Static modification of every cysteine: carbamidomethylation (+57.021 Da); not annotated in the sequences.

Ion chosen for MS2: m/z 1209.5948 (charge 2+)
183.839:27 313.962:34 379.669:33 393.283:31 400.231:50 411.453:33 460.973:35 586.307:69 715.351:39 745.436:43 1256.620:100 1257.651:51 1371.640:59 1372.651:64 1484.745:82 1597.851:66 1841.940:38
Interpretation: ITQYADELLDGLEELEWPQR [high]
Mods: none; Elemental formula: C108H164N26O37; Monoisotopic mass: 2417.1751 Da; Precursor error: -0.0 ppm; Matched intensity: 62%; Bond coverage: 7 of 19; Species: Ferrimicrobium acidiphilum; Observed mass: 2417.175 Da
Annotated peaks: y3 (400.23); y4 (586.31); y5 (715.35); y10 (1256.62); y11 (1371.64); y12 (1484.75); y13 (1597.85); y11 isotope (1372.65)

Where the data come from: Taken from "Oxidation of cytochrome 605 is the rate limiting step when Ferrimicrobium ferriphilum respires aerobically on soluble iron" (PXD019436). Species of origin: Ferrimicrobium acidiphilum DSM 19497. Proteolysis: trypsin. Acquisition: HCD on Orbitrap Fusion.